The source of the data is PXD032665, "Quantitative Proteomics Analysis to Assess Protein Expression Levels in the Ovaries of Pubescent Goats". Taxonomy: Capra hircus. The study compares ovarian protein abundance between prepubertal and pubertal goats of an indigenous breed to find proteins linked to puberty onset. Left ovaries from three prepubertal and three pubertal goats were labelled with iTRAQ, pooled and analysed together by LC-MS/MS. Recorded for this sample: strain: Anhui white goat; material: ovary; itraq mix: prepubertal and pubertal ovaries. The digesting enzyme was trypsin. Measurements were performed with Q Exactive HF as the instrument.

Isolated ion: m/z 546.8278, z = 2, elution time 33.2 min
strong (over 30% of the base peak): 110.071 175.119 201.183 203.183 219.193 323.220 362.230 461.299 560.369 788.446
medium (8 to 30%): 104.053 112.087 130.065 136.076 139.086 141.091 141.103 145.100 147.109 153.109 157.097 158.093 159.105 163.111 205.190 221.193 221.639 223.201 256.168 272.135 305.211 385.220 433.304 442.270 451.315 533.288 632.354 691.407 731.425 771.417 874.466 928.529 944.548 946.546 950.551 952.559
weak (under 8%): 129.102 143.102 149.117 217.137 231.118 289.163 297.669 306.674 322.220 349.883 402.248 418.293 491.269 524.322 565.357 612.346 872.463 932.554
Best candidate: (+304.21)-GVVMLNR
Probability: 0.99
PTMs: an iTRAQ 8-plex tag on the N-terminus; Theoretical neutral mass: 1091.6428 Da; Mass error: -1.6 ppm; Bonds covered: 6 of 6; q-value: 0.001; From protein: Tyrosine-protein phosphatase non-receptor type (PTPN1, A0A8C2NN61); Residues: 106-112; Protein's organism: Capra hircus; Neutral mass: 1091.641 Da; Order not shown by the fragments: none
Assigned peaks: M immonium = 104.053, R-NH3 immonium = 112.087, y1-NH3 = 158.093, y1 = 175.119, y2-NH3 = 272.135, y2 = 289.163, tag ion = 305.211, b1 = 362.230, y3-NH3 = 385.220, y3 = 402.248, a2 = 433.304, b2 = 461.299, y4 = 533.288, b3 = 560.369, y5 = 632.354, b4 = 691.407, y6 = 731.425